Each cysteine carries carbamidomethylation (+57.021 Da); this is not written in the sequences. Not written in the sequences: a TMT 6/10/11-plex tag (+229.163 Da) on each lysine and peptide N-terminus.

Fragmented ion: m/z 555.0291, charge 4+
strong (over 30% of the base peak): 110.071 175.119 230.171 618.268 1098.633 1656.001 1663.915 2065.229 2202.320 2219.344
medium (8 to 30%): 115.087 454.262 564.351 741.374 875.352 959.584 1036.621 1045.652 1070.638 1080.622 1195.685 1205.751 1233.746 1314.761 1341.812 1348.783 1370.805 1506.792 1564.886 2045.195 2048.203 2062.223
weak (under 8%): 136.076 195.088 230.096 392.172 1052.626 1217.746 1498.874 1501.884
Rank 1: SHTGEKPFPCPECGR - very strong, 99%
Mods: only the fixed ones
Monoisotopic mass: 2216.0872 Da
Intensity explained: 31%
Backbone bonds with an ion: 8 of 14
Protein match: Zinc finger protein 668 (ZNF668, Q96K58)
Species: Homo sapiens
Residues whose order the peaks leave open: S1-H2, T3-E5, P9-C10, P11-E12, C13-G14
Peak labels: 175.119 y1, 392.172 y3, 618.268 y5, 875.352 y7, 454.262 b2, 741.374 b5, 1098.633 b6, 1195.685 b7, 1080.622 b6-H2O, 1070.638 a6, 110.071 immonium H, 230.171 intact tag

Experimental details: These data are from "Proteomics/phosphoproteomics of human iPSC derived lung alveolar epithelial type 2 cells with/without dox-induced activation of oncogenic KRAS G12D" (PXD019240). Origin (species): Homo sapiens. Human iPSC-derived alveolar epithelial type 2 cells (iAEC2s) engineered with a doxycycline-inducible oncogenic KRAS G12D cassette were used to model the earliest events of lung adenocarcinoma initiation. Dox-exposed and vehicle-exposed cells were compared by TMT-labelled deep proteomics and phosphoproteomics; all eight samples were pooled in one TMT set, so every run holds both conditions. Sample conditions: strain: iPSC line with NKX2-1 GFP and SFTPC tdTomato reporters; material: iPSC-derived alveolar epithelial type 2 cells; genotype: doxycycline-inducible KRAS G12D in AAVS1; extract: whole proteome; tmt mix: doxycycline vs vehicle. Peptides were produced with trypsin as the protease. The mass spectrometer used for acquisition was Q Exactive HF-X. Multiply charged fragments may be listed at their singly charged m/z, since the data were charge-deconvoluted.